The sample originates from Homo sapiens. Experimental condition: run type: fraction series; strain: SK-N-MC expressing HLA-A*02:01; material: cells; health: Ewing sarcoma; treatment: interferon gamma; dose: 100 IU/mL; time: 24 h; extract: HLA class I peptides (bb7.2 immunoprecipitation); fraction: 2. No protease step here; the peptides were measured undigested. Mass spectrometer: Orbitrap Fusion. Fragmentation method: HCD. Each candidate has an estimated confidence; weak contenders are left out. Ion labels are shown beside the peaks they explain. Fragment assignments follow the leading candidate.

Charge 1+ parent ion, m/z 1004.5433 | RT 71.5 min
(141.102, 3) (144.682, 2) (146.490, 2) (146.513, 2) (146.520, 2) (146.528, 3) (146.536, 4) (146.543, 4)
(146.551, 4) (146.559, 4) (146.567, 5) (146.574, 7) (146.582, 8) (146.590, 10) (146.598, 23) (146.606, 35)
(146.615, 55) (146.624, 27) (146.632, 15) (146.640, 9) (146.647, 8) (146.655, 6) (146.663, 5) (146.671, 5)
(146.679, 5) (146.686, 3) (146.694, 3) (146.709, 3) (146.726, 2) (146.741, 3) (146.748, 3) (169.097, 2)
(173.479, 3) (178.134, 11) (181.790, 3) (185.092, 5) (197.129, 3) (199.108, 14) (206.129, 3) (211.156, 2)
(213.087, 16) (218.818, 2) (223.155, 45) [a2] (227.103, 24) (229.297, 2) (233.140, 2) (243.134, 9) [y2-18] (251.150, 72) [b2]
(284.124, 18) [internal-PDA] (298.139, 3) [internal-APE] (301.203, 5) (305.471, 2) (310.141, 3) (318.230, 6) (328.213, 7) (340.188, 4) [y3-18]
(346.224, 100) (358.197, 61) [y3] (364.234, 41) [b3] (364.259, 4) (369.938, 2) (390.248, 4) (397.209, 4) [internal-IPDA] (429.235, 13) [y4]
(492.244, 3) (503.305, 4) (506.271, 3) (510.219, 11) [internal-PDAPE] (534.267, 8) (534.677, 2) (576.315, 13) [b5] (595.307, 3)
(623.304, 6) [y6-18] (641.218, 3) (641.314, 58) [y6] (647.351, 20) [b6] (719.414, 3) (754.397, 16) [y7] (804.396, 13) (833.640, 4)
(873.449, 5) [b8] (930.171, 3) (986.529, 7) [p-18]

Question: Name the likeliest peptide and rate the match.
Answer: HLIPDAPEL
Reliability: 99%

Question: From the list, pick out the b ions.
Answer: b2, b3, b5, b6 and b8.